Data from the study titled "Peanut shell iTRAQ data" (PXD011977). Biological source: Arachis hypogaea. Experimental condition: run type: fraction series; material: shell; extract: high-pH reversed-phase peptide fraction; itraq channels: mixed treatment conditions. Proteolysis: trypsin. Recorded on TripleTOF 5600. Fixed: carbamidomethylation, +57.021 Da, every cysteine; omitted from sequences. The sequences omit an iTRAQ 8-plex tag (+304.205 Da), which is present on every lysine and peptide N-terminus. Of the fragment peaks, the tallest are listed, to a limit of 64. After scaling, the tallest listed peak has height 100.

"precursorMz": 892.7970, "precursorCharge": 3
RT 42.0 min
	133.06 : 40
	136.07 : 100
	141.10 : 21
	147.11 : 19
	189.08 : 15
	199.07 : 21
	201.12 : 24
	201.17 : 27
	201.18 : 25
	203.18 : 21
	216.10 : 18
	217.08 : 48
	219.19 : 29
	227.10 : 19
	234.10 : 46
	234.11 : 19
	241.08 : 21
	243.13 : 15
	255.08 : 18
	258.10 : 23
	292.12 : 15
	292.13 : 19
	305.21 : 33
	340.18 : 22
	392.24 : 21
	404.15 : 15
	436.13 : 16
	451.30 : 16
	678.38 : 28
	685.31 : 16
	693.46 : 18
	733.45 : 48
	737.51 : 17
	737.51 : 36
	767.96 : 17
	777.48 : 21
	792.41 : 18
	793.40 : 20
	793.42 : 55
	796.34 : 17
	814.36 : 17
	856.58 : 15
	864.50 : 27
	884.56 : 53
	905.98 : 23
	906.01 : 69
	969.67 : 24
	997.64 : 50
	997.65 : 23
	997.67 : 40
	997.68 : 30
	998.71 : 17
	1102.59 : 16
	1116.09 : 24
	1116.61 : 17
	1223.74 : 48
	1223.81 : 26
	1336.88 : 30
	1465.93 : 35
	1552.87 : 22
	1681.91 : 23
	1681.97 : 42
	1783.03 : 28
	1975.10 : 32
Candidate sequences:
1) KFLPELESEEYQELVTN [secure]
Mods: only the fixed ones
Monoisotopic mass: 2675.4155 Da
Precursor error: -17.3 ppm
Bond coverage: 7 of 16
Measured neutral mass: 2675.369 Da
Annotation: 216.10 y2-18; 733.45 b7^2+; 737.51 b1; 767.96 b8-18^2+; 856.58 a2; 906.01 b10^2+; 969.67 a3; 997.67 b3; 1116.09 b13^2+; 1223.74 b5; 1681.97 b9